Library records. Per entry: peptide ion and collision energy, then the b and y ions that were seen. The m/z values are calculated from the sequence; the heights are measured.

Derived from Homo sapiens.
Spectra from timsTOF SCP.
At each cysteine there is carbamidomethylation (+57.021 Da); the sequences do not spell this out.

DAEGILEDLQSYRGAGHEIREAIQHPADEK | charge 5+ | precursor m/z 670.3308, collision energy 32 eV
316.114 / 0.796 b3 | 373.135 / 1.000 b4 | 486.219 / 0.864 b5 | 559.272 / 0.398 y5
1008.511 / 0.553 y9

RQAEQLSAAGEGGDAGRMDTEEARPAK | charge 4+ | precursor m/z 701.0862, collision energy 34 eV
307.156 / 0.255 b5++ | 356.204 / 0.399 b3 | 363.698 / 0.474 b6++ | 407.214 / 0.468 b7++
442.733 / 0.221 b8++ | 451.241 / 0.204 y8++ | 478.251 / 0.504 b9++ | 485.247 / 0.219 b4
506.762 / 0.133 b10++ | 542.341 / 0.167 y5 | 571.283 / 0.150 b11++ | 613.305 / 0.318 b5
628.305 / 0.208 b13++ | 671.383 / 0.047 y6 | 680.836 / 0.305 y12++ | 716.354 / 0.251 y13++
721.337 / 0.041 b15++ | 726.389 / 0.281 b6 | 773.868 / 0.301 y14++ | 802.378 / 0.219 y15++
813.421 / 0.223 b7 | 830.889 / 0.296 y16++ | 884.458 / 0.232 b8 | 895.410 / 0.333 y17++
901.474 / 0.103 y8 | 923.921 / 1.000 y18++ | 955.496 / 0.180 b9 | 959.440 / 0.279 y19++
994.958 / 0.221 y20++ | 1012.517 / 0.054 b10 | 1038.474 / 0.210 y21++

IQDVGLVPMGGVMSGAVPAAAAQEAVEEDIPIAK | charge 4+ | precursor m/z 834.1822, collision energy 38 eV
242.150 / 0.850 b2 | 357.177 / 0.143 b3 | 428.287 / 0.496 y4 | 456.245 / 0.435 b4
513.267 / 0.728 b5 | 541.371 / 0.898 y5 | 626.351 / 0.401 b6 | 656.398 / 0.911 y6
725.419 / 0.721 b7 | 785.440 / 0.306 y7 | 822.472 / 0.218 b8 | 861.949 / 0.707 y17++
911.483 / 1.000 y18++ | 914.483 / 0.749 y8 | 975.513 / 0.606 y20++ | 1013.551 / 0.333 y9
1084.549 / 0.306 y22++ | 1084.589 / 0.666 y10 | 1166.624 / 0.333 b12 | 1213.631 / 0.286 y11
1625.838 / 0.456 y16

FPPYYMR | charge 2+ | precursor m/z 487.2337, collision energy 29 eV
306.159 / 0.297 y2 | 469.223 / 0.435 y3 | 632.286 / 0.569 y4 | 729.339 / 1.000 y5
826.392 / 0.316 y6

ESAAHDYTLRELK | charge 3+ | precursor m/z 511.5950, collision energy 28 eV
260.197 / 1.000 y2 | 389.239 / 0.414 y3 | 461.771 / 0.943 y7++ | 587.814 / 0.872 y9++
623.333 / 0.993 y10++ | 637.294 / 0.793 b11++ | 658.425 / 0.207 y5 | 658.852 / 0.614 y11++
702.367 / 0.579 y12++ | 759.472 / 0.486 y6 | 1037.563 / 0.336 y8

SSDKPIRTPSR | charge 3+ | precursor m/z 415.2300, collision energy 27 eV
290.098 / 0.187 b3 | 359.204 / 0.384 y3 | 365.222 / 0.075 y6++ | 413.748 / 0.621 y7++
460.251 / 0.123 y4 | 477.796 / 1.000 y8++ | 515.246 / 0.185 b5 | 535.309 / 0.400 y9++
578.825 / 0.527 y10++ | 826.489 / 0.221 y7 | 885.479 / 0.110 b8

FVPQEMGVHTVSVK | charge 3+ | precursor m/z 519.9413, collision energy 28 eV
333.213 / 0.469 y3 | 432.282 / 0.278 y4 | 513.247 / 0.321 b9++ | 533.329 / 0.316 y5
607.814 / 0.354 y11++ | 656.340 / 1.000 y12++ | 656.821 / 0.583 b12++ | 670.388 / 0.569 y6
826.478 / 0.435 y8 | 957.519 / 0.450 y9 | 1086.561 / 0.220 y10

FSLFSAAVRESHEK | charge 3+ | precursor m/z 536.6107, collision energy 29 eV
207.111 / 0.276 y3++ | 235.108 / 0.509 b2 | 276.155 / 0.312 y2 | 495.260 / 0.606 b4
500.246 / 0.222 y4 | 513.770 / 0.856 y9++ | 557.286 / 0.430 y10++ | 630.820 / 0.853 y11++
666.838 / 0.211 b12++ | 687.362 / 0.634 y12++ | 730.878 / 1.000 y13++ | 731.360 / 0.269 b13++
884.458 / 0.176 y7 | 955.496 / 0.333 y8 | 1113.565 / 0.312 y10